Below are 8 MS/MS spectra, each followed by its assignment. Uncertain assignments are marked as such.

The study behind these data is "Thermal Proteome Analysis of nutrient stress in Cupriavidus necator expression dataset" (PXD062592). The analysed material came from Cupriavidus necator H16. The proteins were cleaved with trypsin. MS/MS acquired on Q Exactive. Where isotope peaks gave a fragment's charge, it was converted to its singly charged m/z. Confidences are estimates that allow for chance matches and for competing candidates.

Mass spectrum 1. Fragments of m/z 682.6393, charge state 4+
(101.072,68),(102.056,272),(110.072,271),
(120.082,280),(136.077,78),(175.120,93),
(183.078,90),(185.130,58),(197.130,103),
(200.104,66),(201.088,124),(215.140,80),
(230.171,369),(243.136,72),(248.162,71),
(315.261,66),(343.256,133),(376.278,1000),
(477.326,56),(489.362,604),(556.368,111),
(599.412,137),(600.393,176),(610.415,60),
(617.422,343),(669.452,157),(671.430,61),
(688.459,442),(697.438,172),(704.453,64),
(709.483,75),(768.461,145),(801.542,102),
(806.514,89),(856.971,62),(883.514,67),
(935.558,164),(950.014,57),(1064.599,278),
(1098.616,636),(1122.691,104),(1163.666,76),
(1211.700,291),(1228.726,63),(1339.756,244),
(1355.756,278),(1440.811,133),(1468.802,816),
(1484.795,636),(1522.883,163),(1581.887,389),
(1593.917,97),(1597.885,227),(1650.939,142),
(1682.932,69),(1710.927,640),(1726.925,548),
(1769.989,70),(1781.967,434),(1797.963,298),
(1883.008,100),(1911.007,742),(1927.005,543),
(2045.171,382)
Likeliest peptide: unknown
Neutral mass: 2726.528 Da

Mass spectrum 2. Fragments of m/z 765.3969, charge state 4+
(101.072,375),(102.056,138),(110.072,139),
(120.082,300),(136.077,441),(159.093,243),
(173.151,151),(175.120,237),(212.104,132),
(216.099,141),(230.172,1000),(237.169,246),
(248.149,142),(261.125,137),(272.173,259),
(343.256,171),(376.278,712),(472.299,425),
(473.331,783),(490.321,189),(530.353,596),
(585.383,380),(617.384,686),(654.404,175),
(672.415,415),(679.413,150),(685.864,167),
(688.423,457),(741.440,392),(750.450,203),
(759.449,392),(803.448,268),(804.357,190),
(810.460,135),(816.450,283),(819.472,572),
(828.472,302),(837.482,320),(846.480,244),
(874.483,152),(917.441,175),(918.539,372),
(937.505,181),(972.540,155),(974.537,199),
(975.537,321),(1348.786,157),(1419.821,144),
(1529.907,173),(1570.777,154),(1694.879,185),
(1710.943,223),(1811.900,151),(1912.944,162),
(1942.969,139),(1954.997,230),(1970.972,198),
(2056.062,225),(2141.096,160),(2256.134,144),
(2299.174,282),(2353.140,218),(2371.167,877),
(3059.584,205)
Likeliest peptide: [TMT6plex]-IELSSSQQTEINLPYITADASGPK[TMT6plex] with a calcium ion in place of two protons (+37.947 Da) (unlocalised), 0.90
Source protein: Chaperone protein DnaK (dnaK, Q0K757) | Neutral mass: 3057.558 Da
Annotation:
(101.072,375) immonium Q,(102.056,138) immonium E,(110.072,139) ?,
(120.082,300) ?,(136.077,441) immonium Y,(159.093,243) ?,
(173.151,151) ?,(175.120,237) ?,(212.104,132) ?,
(216.099,141) internal SQ,(230.172,1000) whole tag,(237.169,246) y2++,
(248.149,142) ?,(261.125,137) internal PY,(272.173,259) ?,
(343.256,171) b1+,(376.278,712) y1+,(472.299,425) b2+,
(473.331,783) y2+,(490.321,189) ?,(530.353,596) y3+,
(585.383,380) b3+,(617.384,686) y4+,(654.404,175) b4-H2O+,
(672.415,415) b4+,(679.413,150) ?,(685.864,167) ?,
(688.423,457) y5+,(741.440,392) b5-H2O+,(750.450,203) ?,
(759.449,392) b5+,(803.448,268) y6+,(804.357,190) ?,
(810.460,135) ?,(816.450,283) ?,(819.472,572) ?,
(828.472,302) b6-H2O+,(837.482,320) ?,(846.480,244) b6+,
(874.483,152) y7+,(917.441,175) ?,(918.539,372) ?,
(937.505,181) ?,(972.540,155) ?,(974.537,199) b7+,
(975.537,321) y8+,(1348.786,157) ?,(1419.821,144) ?,
(1529.907,173) ?,(1570.777,154) ?,(1694.879,185) ?,
(1710.943,223) ?,(1811.900,151) ?,(1912.944,162) ?,
(1942.969,139) a15+,(1954.997,230) ?,(1970.972,198) b15+,
(2056.062,225) ?,(2141.096,160) ?,(2256.134,144) b18+,
(2299.174,282) ?,(2353.140,218) b19-H2O+,(2371.167,877) b19+,
(3059.584,205) ?

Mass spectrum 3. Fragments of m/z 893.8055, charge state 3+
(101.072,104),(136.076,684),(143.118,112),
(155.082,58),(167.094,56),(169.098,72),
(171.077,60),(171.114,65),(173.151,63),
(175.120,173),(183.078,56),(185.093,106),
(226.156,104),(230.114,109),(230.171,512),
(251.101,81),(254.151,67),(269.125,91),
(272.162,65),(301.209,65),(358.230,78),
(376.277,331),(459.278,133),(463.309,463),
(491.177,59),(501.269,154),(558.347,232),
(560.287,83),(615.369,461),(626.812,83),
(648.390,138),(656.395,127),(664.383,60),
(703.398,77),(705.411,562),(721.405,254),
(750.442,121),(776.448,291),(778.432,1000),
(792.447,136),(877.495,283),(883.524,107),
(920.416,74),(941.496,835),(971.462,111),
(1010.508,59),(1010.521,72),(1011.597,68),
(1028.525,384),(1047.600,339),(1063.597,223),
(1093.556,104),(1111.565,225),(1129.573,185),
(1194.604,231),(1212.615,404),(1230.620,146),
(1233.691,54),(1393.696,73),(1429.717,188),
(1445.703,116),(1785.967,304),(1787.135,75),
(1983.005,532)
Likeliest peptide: [TMT6plex]-GSTVGYYSTTQASVGLTAGGQSK[TMT6plex] with an M+1 precursor, 0.90
Mods: a TMT 6/10/11-plex tag on the N-terminus and a TMT 6/10/11-plex tag on K23 | Molecular formula: C110[13C]8H190N28[15N]2O40 | Share of listed intensity explained: 32% | Bonds covered: 8 of 22 | Source protein: Ysc84 actin-binding domain-containing protein (CNECB9_3260005, A0A1K0IHZ4) | Neutral mass: 2678.395 Da (M+1 peak) | Residues whose order the peaks leave open: G1-A12, S13-V14, G15-L16, G20-Q21
Annotation:
(101.072,104) immonium Q,(136.076,684) immonium Y,(143.118,112) ?,
(155.082,58) ?,(167.094,56) ?,(169.098,72) ?,
(171.077,60) ?,(171.114,65) ?,(173.151,63) ?,
(175.120,173) ?,(183.078,56) ?,(185.093,106) ?,
(226.156,104) ?,(230.114,109) internal TAG,(230.171,512) whole tag,
(251.101,81) ?,(254.151,67) internal GLT-H2O,(269.125,91) ?,
(272.162,65) internal GLT,(301.209,65) ?,(358.230,78) ?,
(376.277,331) y1+,(459.278,133) ?,(463.309,463) y2+,
(491.177,59) ?,(501.269,154) ?,(558.347,232) ?,
(560.287,83) ?,(615.369,461) ?,(626.812,83) ?,
(648.390,138) y4+,(656.395,127) ?,(664.383,60) ?,
(703.398,77) ?,(705.411,562) y5+,(721.405,254) ?,
(750.442,121) ?,(776.448,291) y6+,(778.432,1000) ?,
(792.447,136) ?,(877.495,283) y7+,(883.524,107) ?,
(920.416,74) ?,(941.496,835) ?,(971.462,111) ?,
(1010.508,59) ?,(1010.521,72) ?,(1011.597,68) ?,
(1028.525,384) ?,(1047.600,339) y9+,(1063.597,223) ?,
(1093.556,104) ?,(1111.565,225) ?,(1129.573,185) ?,
(1194.604,231) ?,(1212.615,404) ?,(1230.620,146) ?,
(1233.691,54) y11+,(1393.696,73) ?,(1429.717,188) ?,
(1445.703,116) b12+,(1785.967,304) ?,(1787.135,75) ?,
(1983.005,532) ?

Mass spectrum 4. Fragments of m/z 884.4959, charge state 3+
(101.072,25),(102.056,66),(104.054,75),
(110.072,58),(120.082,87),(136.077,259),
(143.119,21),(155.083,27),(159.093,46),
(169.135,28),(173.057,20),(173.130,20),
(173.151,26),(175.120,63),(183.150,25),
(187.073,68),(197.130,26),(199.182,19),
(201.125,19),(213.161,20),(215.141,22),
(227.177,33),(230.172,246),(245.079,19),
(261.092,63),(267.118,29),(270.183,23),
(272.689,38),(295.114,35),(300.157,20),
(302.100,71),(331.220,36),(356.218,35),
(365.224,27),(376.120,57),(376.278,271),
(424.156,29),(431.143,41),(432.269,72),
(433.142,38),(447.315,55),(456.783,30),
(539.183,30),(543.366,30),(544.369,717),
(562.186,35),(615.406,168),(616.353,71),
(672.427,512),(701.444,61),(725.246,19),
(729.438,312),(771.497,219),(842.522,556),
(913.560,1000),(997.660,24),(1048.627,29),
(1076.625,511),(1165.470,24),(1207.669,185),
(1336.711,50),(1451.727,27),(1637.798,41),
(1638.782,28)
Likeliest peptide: [TMT6plex]-TTPSIIAYM[Oxidation]EDGEILVGAPAK[TMT6plex] with an M+1 precursor, 0.90
Mods: a TMT 6/10/11-plex tag on the N-terminus, oxidation on M9 and a TMT 6/10/11-plex tag on K21 | Molecular formula: C113[13C]8H198N24[15N]2O37S | Share of listed intensity explained: 82% | Bonds covered: 14 of 20 | Source protein: Chaperone protein DnaK (dnaK, Q0K757) | Neutral mass: 2650.466 Da (M+1 peak) | Residues whose order the peaks leave open: P3-S4, M9-E13
Annotation:
(101.072,25) ?,(102.056,66) immonium E,(104.054,75) immonium M,
(110.072,58) ?,(120.082,87) ?,(136.077,259) immonium Y,
(143.119,21) ?,(155.083,27) ?,(159.093,46) ?,
(169.135,28) ?,(173.057,20) internal DG,(173.130,20) internal SI-CO,
(173.151,26) ?,(175.120,63) ?,(183.150,25) ?,
(187.073,68) internal GE,(197.130,26) ?,(199.182,19) internal II-CO,
(201.125,19) internal SI,(213.161,20) internal LV,(215.141,22) ?,
(227.177,33) internal II,(230.172,246) whole tag,(245.079,19) internal ED,
(261.092,63) ?,(267.118,29) ?,(270.183,23) internal LVG,
(272.689,38) y3++,(295.114,35) ?,(300.157,20) internal GEI,
(302.100,71) internal EDG,(331.220,36) b1+,(356.218,35) internal EIL,
(365.224,27) ?,(376.120,57) ?,(376.278,271) y1+,
(424.156,29) ?,(431.143,41) internal EDGE,(432.269,72) b2+,
(433.142,38) ?,(447.315,55) y2+,(456.783,30) ?,
(539.183,30) ?,(543.366,30) ?,(544.369,717) y3+,
(562.186,35) ?,(615.406,168) y4+,(616.353,71) b4+,
(672.427,512) y5+,(701.444,61) a5+,(725.246,19) ?,
(729.438,312) b5+,(771.497,219) y6+,(842.522,556) b6+,
(913.560,1000) b7+,(997.660,24) y8+,(1048.627,29) a8+,
(1076.625,511) b8+,(1165.470,24) ?,(1207.669,185) ?,
(1336.711,50) ?,(1451.727,27) ?,(1637.798,41) ?,
(1638.782,28) ?

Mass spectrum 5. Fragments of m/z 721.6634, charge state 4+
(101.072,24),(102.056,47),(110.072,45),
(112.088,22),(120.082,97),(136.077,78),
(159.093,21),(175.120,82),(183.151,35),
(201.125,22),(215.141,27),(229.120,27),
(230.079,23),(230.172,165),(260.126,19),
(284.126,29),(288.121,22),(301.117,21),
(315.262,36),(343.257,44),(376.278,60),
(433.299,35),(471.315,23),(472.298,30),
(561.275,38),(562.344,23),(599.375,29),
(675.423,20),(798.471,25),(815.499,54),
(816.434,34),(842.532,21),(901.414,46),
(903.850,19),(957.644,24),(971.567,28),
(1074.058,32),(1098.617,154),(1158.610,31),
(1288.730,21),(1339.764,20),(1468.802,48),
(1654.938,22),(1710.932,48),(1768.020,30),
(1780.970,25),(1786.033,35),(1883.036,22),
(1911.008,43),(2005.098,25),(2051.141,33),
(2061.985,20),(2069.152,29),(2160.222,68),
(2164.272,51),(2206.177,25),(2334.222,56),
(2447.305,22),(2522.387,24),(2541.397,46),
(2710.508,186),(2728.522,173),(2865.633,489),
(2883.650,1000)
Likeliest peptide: no confident match
Neutral mass: 2882.624 Da

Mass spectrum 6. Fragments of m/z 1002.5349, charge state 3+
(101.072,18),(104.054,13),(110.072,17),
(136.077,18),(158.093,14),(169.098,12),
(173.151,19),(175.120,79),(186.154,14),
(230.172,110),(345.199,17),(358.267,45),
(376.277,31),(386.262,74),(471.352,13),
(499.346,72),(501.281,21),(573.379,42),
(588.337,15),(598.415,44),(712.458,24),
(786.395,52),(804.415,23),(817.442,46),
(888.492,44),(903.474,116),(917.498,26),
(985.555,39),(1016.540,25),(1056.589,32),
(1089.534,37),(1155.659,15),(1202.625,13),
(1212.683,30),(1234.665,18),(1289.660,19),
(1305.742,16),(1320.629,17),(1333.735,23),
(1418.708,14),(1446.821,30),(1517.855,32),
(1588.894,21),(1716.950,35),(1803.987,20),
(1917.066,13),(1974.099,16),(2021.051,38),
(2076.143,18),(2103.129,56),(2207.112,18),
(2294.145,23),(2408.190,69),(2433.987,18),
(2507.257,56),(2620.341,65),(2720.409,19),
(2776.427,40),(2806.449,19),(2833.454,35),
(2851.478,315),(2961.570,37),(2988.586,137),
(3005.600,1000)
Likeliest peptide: unknown
Neutral mass: 3004.583 Da

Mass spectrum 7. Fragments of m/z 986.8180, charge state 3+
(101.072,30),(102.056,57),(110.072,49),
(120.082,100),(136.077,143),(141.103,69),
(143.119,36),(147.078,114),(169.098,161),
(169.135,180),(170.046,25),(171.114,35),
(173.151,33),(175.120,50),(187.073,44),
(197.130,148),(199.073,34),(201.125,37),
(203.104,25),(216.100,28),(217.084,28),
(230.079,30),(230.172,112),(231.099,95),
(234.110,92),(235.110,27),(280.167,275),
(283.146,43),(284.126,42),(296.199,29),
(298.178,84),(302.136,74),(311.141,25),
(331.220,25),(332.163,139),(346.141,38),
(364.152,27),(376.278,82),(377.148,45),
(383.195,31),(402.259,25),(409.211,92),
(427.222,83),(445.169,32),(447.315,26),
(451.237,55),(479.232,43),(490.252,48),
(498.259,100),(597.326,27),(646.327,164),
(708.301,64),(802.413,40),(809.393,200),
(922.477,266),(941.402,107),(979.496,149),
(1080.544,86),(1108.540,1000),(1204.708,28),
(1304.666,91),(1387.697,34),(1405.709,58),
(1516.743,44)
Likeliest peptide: [TMT6plex]-TAEDYLGEPVTEAVITVPAYFNDSQ, 0.99
Mods: a TMT 6/10/11-plex tag on the N-terminus | Molecular formula: C130[13C]4H201N28[15N]O46 | Error: -2.1 ppm | Share of listed intensity explained: 88% | Bonds covered: 12 of 24 | Source protein: Chaperone protein DnaK (dnaK, Q0K757) | Neutral mass: 2957.432 Da | Residues whose order the peaks leave open: E3-D4, P9-V10, E12-V17, P18-D23
Annotation:
(101.072,30) immonium Q,(102.056,57) immonium E,(110.072,49) ?,
(120.082,100) immonium F,(136.077,143) immonium Y,(141.103,69) internal PA-CO,
(143.119,36) internal LG-CO,(147.078,114) y1+,(169.098,161) internal PA,
(169.135,180) internal PV-CO,(170.046,25) ?,(171.114,35) internal LG,
(173.151,33) ?,(175.120,50) ?,(187.073,44) internal GE,
(197.130,148) internal PV,(199.073,34) ?,(201.125,37) internal VT,
(203.104,25) internal TE-CO,(216.100,28) y2-H2O+,(217.084,28) y2-NH3+,
(230.079,30) internal ND,(230.172,112) whole tag,(231.099,95) internal TE,
(234.110,92) y2+,(235.110,27) internal AY,(280.167,275) internal PVT-H2O,
(283.146,43) internal YF-CO,(284.126,42) internal GEP,(296.199,29) ?,
(298.178,84) internal PVT,(302.136,74) internal TEA,(311.141,25) internal YF,
(331.220,25) b1+,(332.163,139) internal PAY,(346.141,38) ?,
(364.152,27) ?,(376.278,82) ?,(377.148,45) internal FND,
(383.195,31) internal GEPV,(402.259,25) b2+,(409.211,92) ?,
(427.222,83) internal EPVT,(445.169,32) y4-H2O+,(447.315,26) ?,
(451.237,55) ?,(479.232,43) internal PAYF,(490.252,48) ?,
(498.259,100) internal PVTEA,(597.326,27) internal PVTEAV,(646.327,164) b4+,
(708.301,64) internal PAYFND,(802.413,40) ?,(809.393,200) b5+,
(922.477,266) b6+,(941.402,107) y8+,(979.496,149) b7+,
(1080.544,86) a8+,(1108.540,1000) b8+,(1204.708,28) ?,
(1304.666,91) b10+,(1387.697,34) b11-H2O+,(1405.709,58) b11+,
(1516.743,44) b12-H2O+

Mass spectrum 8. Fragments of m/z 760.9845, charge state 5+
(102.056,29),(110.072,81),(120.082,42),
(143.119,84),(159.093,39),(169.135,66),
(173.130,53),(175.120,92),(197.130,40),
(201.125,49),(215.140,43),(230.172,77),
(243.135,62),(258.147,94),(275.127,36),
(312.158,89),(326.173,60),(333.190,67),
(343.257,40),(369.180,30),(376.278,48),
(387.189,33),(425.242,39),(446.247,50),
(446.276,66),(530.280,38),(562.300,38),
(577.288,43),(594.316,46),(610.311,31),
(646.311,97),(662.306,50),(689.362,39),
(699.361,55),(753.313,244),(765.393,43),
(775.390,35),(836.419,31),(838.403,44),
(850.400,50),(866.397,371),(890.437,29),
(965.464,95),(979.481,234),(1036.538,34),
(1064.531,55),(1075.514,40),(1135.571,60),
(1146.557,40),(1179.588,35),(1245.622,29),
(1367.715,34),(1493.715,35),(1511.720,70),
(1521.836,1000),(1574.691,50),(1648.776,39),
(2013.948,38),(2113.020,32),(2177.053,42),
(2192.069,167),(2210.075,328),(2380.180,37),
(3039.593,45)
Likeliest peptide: unknown
Neutral mass: 3799.886 Da